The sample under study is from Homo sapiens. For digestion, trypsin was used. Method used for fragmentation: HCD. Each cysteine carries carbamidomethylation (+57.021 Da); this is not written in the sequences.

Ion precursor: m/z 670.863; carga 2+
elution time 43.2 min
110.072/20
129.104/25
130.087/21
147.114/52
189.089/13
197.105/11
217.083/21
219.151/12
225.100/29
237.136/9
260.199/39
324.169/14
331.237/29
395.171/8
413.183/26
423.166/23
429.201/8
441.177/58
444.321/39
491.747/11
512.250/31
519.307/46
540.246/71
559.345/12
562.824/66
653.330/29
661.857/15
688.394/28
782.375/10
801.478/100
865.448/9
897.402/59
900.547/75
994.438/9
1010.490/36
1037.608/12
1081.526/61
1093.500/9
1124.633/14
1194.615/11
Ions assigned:
- H immonium, 110.072
- y1-H2O, 129.104
- y1-NH3, 130.087
- y1, 147.114
- a2, 189.089
- int. SH-CO, 197.105
- b2, 217.083
- int. SH, 225.100
- int. HV, 237.136
- y2, 260.199
- int. SHV, 324.169
- y3, 331.237
- a4, 413.183
- b4-H2O, 423.166
- int. Q[Deamidated]DIA, 429.201
- b4, 441.177
- y4, 444.321
- a5, 512.250
- y9++, 519.307
- b5, 540.246
- y5, 559.345
- y10++, 562.824
- b6, 653.330
- p-H2O++, 661.857
- y6, 688.394
- b7, 782.375
- y7, 801.478
- b8, 897.402
- y8, 900.547
- b9, 1010.490
- y9, 1037.608
- b10, 1081.526
- y10, 1124.633
- b11, 1194.615
Candidate: SESHVIQ[Deamidated]DIALK
Probability correct: 99%
Also possible: none
Backbone bonds with an ion: 10 of 11
Source protein: DENN domain-containing protein 10 (DENND10, Q8TCE6)
Residues whose order the peaks leave open: S1-E2